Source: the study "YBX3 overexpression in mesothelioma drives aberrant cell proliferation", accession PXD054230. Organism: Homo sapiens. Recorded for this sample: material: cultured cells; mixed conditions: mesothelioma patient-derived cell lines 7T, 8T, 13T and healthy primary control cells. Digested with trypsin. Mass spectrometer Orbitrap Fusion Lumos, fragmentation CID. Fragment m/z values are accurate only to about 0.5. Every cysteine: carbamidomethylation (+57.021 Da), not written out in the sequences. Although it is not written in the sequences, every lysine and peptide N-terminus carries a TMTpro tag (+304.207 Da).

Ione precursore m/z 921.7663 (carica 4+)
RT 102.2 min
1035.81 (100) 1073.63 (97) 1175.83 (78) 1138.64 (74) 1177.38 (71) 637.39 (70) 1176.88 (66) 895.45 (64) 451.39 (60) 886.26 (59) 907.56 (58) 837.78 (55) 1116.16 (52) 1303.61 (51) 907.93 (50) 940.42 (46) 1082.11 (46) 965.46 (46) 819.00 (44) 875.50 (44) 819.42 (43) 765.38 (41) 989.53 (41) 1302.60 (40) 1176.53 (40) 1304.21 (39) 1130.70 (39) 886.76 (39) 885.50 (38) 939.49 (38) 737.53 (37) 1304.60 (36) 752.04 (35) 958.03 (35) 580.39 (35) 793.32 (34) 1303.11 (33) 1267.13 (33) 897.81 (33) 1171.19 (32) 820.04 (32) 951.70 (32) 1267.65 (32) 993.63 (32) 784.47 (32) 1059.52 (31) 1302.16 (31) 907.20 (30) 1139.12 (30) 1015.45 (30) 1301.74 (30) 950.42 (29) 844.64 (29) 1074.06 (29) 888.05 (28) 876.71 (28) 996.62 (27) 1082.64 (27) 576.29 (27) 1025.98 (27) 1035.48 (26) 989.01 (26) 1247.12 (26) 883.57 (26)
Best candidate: LENDKESLVLQVSVLTDQVEAQGEK - 0.99
Chemical formula: C142[13C]21H274N34[15N]6O54; Calculated mass: 3683.0451 Da; Intensity explained: 26%; Backbone bonds with an ion: 14 of 24; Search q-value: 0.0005; From protein: Liprin-beta-1 (PPFIBP1, Q86W92); Protein's organism: Homo sapiens; Precursor neutral mass: 3683.036 Da; Stretches of unproven order: L1-S7, S13-V14, T16-D17, Q18-V19, E20-A21
What each peak is: [(1138.64, "b_15++"), (637.39, "y_3"), (451.39, "y_1"), (1082.11, "b_14++"), (965.46, "y_6"), (819.00, "b_9++"), (875.50, "b_10++"), (765.38, "y_4"), (989.53, "b_12++"), (1130.70, "y_18++"), (939.49, "b_11++"), (580.39, "y_2"), (1015.45, "y_16-H2O++"), (1301.74, "b_18-H2O++"), (1074.06, "y_17++"), (1247.12, "b_17++")]